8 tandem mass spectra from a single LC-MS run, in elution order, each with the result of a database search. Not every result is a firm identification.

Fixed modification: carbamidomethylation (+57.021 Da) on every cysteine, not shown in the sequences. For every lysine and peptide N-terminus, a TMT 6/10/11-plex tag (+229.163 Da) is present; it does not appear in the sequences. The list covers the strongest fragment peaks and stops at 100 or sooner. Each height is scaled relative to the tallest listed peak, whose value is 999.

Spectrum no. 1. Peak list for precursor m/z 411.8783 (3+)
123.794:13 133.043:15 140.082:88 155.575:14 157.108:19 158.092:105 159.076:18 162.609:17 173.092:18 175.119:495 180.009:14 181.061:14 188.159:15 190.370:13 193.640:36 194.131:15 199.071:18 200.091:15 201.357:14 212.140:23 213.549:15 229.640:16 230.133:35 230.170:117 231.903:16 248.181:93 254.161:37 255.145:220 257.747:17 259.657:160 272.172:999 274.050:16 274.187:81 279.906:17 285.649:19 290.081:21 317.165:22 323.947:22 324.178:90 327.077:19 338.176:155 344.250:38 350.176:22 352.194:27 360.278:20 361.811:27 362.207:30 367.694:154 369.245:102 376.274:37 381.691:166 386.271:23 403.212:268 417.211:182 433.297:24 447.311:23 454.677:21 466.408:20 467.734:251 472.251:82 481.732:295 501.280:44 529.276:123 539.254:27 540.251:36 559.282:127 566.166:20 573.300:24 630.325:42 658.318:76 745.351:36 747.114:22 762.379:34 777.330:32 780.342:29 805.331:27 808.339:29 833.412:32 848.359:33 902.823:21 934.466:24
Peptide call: RCESAEPR (very high, 99%)
Calculated mass: 1232.6135 Da; Precursor mass error: -0.3 ppm; Bond coverage: 6 of 7; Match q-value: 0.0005; Protein match: Pre-mRNA-processing factor 6 (PRPF6, O94906); Residues the ladder does not order: C2-E3
Fragment matches:
| m/z | ion |
|---|---|
| 133.043 | immonium C(cam) |
| 157.108 | y1-H2O |
| 158.092 | y1-NH3 |
| 159.076 | SA internal |
| 175.119 | y1 |
| 193.640 | b1^2 |
| 230.170 | intact tag |
| 254.161 | y2-H2O |
| 255.145 | y2-NH3 |
| 272.172 | y2 |
| 290.081 | CE internal |
| 338.176 | b3^2 |
| 381.691 | b4^2 |
| 386.271 | b1 |
| 417.211 | b5^2 |
| 472.251 | y4 |
| 481.732 | b6^2 |
| 529.276 | b2-NH3 |
| 559.282 | y5 |
| 658.318 | b3-NH3 |
| 745.351 | b4-NH3 |
| 762.379 | b4 |
| 833.412 | b5 |
| 848.359 | y7 |

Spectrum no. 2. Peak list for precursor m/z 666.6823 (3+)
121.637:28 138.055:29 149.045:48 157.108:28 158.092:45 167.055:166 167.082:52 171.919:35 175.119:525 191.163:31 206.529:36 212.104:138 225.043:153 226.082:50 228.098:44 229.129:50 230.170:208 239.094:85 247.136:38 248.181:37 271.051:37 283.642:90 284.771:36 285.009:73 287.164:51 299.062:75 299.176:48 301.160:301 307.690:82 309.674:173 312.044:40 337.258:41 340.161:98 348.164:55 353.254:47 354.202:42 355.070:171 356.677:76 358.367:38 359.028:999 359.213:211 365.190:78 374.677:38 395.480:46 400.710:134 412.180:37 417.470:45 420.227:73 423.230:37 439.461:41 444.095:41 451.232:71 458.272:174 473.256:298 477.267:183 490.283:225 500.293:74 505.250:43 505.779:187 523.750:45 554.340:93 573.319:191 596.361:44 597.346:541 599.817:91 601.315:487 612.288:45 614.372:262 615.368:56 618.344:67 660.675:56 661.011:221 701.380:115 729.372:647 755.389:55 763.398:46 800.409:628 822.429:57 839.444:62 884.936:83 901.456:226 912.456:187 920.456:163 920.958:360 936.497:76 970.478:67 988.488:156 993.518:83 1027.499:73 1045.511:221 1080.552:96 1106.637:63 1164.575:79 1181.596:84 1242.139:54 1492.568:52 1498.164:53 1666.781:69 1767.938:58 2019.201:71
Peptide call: ENQQATSGPNQPSVRR (very high, 99%)
Calculated mass: 1997.0242 Da; Precursor mass error: +0.5 ppm; Bond coverage: 10 of 15; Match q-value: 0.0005; Protein match: Y-box-binding protein 3 (YBX3, P16989); Residues the ladder does not order: P9-Q11, P12-R15
Fragment matches:
| m/z | ion |
|---|---|
| 157.108 | y1-H2O |
| 158.092 | y1-NH3 |
| 175.119 | y1 |
| 212.104 | PN internal |
| 230.170 | intact tag |
| 299.176 | y5-NH3^2 |
| 307.690 | y5^2 |
| 340.161 | PNQ internal |
| 359.213 | b1 |
| 420.227 | y7-NH3^2 |
| 473.256 | b2 |
| 477.267 | y8^2 |
| 500.293 | y4-NH3 |
| 505.779 | y9^2 |
| 573.319 | a3 |
| 596.361 | y5-H2O |
| 597.346 | y5-NH3 |
| 599.817 | y11^2 |
| 601.315 | b3 |
| 614.372 | y5 |
| 660.675 | p-H2O^3 |
| 661.011 | p-NH3^3 |
| 701.380 | a4 |
| 729.372 | b4 |
| 763.398 | y14^2 |
| 800.409 | b5 |
| 839.444 | y7-NH3 |
| 901.456 | b6 |
| 912.456 | b15^2 |
| 936.497 | y8-NH3 |
| 970.478 | b7-H2O |
| 988.488 | b7 |
| 993.518 | y9-NH3 |
| 1027.499 | b8-H2O |
| 1045.511 | b8 |
| 1080.552 | y10-NH3 |
| 1181.596 | y11-NH3 |

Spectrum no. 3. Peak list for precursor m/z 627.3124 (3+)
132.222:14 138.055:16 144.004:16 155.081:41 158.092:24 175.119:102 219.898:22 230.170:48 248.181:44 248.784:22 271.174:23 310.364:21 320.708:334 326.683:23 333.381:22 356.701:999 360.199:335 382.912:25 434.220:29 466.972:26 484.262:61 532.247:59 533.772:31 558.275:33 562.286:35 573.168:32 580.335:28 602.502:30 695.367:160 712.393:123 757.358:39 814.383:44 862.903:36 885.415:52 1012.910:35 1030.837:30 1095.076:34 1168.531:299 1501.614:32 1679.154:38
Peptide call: GPRGDPGEAGPQGDQGR (high, 90%)
Calculated mass: 1878.9135 Da; Precursor mass error: +1.0 ppm; Bond coverage: 7 of 16; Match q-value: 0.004; Protein match: Collagen alpha-1(VI) chain (COL6A1, P12109); Residues the ladder does not order: G1-D5, P6-E8, P11-Q12, G13-D14, Q15-G16
Fragment matches:
| m/z | ion |
|---|---|
| 155.081 | PG internal |
| 158.092 | y1-NH3 |
| 175.119 | y1 |
| 230.170 | intact tag |
| 356.701 | b5^2 |
| 360.199 | y3 |
| 532.247 | y5 |
| 533.772 | b9^2 |
| 562.286 | b10^2 |
| 580.335 | b4-NH3 |
| 695.367 | b5-NH3 |
| 712.393 | b5 |
| 757.358 | y7 |
| 814.383 | y8 |
| 885.415 | y9 |
| 1168.531 | y12 |

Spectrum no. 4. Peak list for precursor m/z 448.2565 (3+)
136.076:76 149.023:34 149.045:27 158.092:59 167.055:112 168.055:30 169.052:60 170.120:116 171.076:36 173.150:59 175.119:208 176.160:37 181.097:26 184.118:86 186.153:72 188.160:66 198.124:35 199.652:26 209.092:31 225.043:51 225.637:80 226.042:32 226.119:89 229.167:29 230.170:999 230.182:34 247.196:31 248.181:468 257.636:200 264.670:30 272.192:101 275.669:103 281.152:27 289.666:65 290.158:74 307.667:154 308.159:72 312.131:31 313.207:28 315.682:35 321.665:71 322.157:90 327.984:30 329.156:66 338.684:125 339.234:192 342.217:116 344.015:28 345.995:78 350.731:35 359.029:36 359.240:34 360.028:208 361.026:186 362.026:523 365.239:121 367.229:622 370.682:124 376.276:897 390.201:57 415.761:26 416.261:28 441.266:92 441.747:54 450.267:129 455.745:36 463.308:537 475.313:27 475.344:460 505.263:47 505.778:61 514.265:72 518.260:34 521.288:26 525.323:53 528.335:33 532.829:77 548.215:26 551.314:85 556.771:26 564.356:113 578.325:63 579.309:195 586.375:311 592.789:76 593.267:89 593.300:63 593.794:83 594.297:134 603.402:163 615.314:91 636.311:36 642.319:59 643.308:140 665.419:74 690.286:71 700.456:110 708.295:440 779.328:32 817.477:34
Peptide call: HM(+15.99)EPQVK (very high, 99%)
Calculated mass: 1341.7481 Da; Precursor mass error: -0.3 ppm; Bond coverage: 6 of 6; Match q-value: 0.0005; Protein match: Mitochondrial import inner membrane translocase subunit TIM14 (DNAJC19, Q96DA6); Residues the ladder does not order: none
Fragment matches:
| m/z | ion |
|---|---|
| 184.118 | b1^2 |
| 230.170 | intact tag |
| 257.636 | b2^2 |
| 322.157 | b3^2 |
| 339.234 | a1 |
| 342.217 | y4-NH3^2 |
| 350.731 | y4^2 |
| 367.229 | b1 |
| 370.682 | b4^2 |
| 376.276 | y1 |
| 450.267 | b2-CH4SO |
| 475.344 | y2 |
| 514.265 | b2 |
| 579.309 | b3-CH4SO |
| 586.375 | y3-NH3 |
| 603.402 | y3 |
| 615.314 | a3 |
| 643.308 | b3 |
| 700.456 | y4 |

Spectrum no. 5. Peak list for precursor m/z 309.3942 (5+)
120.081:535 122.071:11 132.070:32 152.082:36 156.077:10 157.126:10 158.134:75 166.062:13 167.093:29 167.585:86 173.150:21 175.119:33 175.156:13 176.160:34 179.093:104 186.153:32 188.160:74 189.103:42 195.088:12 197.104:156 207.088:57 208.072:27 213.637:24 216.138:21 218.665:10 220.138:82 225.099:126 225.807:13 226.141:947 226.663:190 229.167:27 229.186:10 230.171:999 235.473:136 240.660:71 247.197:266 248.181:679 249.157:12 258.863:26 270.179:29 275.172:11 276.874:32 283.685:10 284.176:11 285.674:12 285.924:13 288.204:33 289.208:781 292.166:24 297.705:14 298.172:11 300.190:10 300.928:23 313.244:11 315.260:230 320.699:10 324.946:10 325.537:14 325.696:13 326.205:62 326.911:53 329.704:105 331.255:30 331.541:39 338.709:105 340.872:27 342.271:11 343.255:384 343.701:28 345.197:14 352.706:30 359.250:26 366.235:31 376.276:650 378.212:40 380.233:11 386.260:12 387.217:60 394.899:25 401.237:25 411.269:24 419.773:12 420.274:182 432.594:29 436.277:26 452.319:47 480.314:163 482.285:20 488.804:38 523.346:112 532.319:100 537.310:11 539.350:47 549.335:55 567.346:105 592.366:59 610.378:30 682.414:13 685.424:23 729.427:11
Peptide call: LHSIINYPK (moderate, 80%)
Fragment matches:
| m/z | ion |
|---|---|
| 230.171 | intact tag |
| 240.660 | b2^2 |
| 275.172 | b3-H2O^2 |
| 284.176 | b3^2 |
| 315.260 | a1 |
| 343.255 | b1 |
| 359.250 | y1-NH3 |
| 376.276 | y1 |
| 452.319 | a2 |
| 480.314 | b2 |
| 488.804 | y6^2 |
| 532.319 | y7^2 |
| 539.350 | a3 |
| 549.335 | b3-H2O |
| 567.346 | b3 |

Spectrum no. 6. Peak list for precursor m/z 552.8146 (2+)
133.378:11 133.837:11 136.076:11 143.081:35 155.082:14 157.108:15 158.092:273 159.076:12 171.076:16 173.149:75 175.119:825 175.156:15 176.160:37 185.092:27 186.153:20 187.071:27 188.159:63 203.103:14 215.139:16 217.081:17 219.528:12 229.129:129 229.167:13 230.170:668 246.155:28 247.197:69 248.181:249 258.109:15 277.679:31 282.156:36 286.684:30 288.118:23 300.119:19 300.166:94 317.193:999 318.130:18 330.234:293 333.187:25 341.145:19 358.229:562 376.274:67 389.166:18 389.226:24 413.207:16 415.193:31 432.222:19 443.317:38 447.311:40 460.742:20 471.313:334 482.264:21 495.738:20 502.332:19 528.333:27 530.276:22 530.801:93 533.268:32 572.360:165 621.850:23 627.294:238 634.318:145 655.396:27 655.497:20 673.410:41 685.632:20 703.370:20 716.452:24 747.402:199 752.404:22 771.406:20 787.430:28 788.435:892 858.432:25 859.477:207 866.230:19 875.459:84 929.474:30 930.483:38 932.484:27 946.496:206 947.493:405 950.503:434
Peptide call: QLTTDAAR (very high, 99%)
Calculated mass: 1103.6138 Da; Precursor mass error: +0.8 ppm; Bond coverage: 7 of 7; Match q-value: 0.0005; Protein match: Mediator of RNA polymerase II transcription subunit 8 (MED8, Q96G25); Residues the ladder does not order: none
Fragment matches:
| m/z | ion |
|---|---|
| 143.081 | AA internal |
| 157.108 | y1-H2O |
| 158.092 | y1-NH3 |
| 159.076 | DA-CO internal |
| 175.119 | y1 |
| 185.092 | TT-H2O internal |
| 187.071 | DA internal |
| 203.103 | TT internal |
| 215.139 | LT internal |
| 217.081 | TD internal |
| 229.129 | y2-NH3 |
| 230.170 | intact tag |
| 246.155 | y2 |
| 258.109 | DAA internal |
| 288.118 | TDA internal |
| 300.119 | TTD-H2O internal |
| 300.166 | y3-NH3 |
| 317.193 | y3 |
| 318.130 | TTD internal |
| 330.234 | a1 |
| 358.229 | b1 |
| 389.166 | TTDA internal |
| 415.193 | y4-NH3 |
| 432.222 | y4 |
| 443.317 | a2 |
| 471.313 | b2 |
| 533.268 | y5 |
| 572.360 | b3 |
| 634.318 | y6 |
| 655.396 | b4-H2O |
| 673.410 | b4 |
| 747.402 | y7 |
| 771.406 | b5-NH3 |
| 788.435 | b5 |
| 859.477 | b6 |

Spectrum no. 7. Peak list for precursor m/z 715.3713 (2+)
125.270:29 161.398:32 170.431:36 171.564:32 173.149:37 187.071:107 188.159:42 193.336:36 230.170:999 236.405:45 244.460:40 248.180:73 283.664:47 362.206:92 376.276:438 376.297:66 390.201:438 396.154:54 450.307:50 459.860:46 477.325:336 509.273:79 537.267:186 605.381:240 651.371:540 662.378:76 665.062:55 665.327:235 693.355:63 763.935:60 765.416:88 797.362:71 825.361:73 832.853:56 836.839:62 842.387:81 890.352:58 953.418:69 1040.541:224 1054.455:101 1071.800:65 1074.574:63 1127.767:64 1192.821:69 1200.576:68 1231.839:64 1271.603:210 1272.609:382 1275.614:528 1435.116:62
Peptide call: CFQCQTK (very high, 99%)
Calculated mass: 1428.7259 Da; Precursor mass error: +1.5 ppm; Bond coverage: 6 of 6; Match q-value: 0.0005; Protein match: AN1-type zinc finger protein 3 (ZFAND3, Q9H8U3); Residues the ladder does not order: none
Fragment matches:
| m/z | ion |
|---|---|
| 230.170 | intact tag |
| 362.206 | a1 |
| 376.276 | y1 |
| 390.201 | b1 |
| 477.325 | y2 |
| 509.273 | a2 |
| 537.267 | b2 |
| 605.381 | y3 |
| 665.327 | b3 |
| 765.416 | y4 |
| 797.362 | a4 |
| 825.361 | b4 |
| 953.418 | b5 |
| 1040.541 | y6 |
| 1054.455 | b6 |

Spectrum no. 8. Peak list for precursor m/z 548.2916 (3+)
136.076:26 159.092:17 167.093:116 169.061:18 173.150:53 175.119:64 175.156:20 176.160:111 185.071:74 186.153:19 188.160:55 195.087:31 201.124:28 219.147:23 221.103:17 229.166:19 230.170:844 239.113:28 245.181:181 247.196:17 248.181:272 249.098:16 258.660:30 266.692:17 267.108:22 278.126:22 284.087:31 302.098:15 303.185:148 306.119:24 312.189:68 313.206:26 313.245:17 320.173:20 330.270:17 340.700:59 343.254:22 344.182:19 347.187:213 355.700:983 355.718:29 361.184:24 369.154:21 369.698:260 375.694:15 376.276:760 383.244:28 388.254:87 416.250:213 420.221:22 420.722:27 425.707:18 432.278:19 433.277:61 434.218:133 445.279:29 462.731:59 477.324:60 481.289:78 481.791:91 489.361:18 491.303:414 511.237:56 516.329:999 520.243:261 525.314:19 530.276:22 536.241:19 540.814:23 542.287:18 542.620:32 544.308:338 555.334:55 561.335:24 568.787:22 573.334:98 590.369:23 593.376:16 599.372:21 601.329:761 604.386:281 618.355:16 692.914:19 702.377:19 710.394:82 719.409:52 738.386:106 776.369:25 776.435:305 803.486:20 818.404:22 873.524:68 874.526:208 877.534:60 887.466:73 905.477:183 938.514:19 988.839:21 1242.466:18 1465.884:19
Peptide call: WQGHEGDIDK (very high, 99%)
Calculated mass: 1641.8517 Da; Precursor mass error: +0.8 ppm; Bond coverage: 9 of 9; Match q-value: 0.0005; Protein match: Beta-1,3-galactosyl-O-glycosyl-glycoprotein beta-1,6-N-acetylglucosaminyltransferase 3 (GCNT3, O95395); Residues the ladder does not order: none
Fragment matches:
| m/z | ion |
|---|---|
| 159.092 | immonium W |
| 167.093 | GH-CO internal |
| 195.087 | GH internal |
| 230.170 | intact tag |
| 239.113 | HE-CO internal |
| 249.098 | HE-H2O internal |
| 267.108 | HE internal |
| 284.087 | EGD-H2O internal |
| 302.098 | EGD internal |
| 361.184 | b4-NH3^2 |
| 369.698 | b4^2 |
| 376.276 | y1 |
| 388.254 | a1 |
| 416.250 | b1 |
| 425.707 | b5-NH3^2 |
| 434.218 | b5^2 |
| 462.731 | b6^2 |
| 491.303 | y2 |
| 511.237 | b7-H2O^2 |
| 520.243 | b7^2 |
| 542.287 | p-H2O^3 |
| 542.620 | p-NH3^3 |
| 544.308 | b2 |
| 573.334 | a3 |
| 601.329 | b3 |
| 604.386 | y3 |
| 710.394 | a4 |
| 719.409 | y4 |
| 738.386 | b4 |
| 776.435 | y5 |
| 887.466 | y6-H2O |
| 905.477 | y6 |

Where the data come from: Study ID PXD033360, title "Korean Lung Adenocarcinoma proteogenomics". The sample under study is from Homo sapiens. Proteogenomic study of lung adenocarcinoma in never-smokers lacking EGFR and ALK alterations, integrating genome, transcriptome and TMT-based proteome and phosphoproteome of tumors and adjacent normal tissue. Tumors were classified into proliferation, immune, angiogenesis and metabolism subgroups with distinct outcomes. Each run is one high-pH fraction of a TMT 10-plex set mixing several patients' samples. Sample conditions: material: lung tissue; clinical group: never-smoker lung adenocarcinoma without EGFR or ALK alteration; extract: tryptic peptides, high-pH reversed-phase fraction, global proteome; fraction: 7. Enzyme used for proteolysis: trypsin. The spectra come from Q Exactive, and fragmentation was by HCD.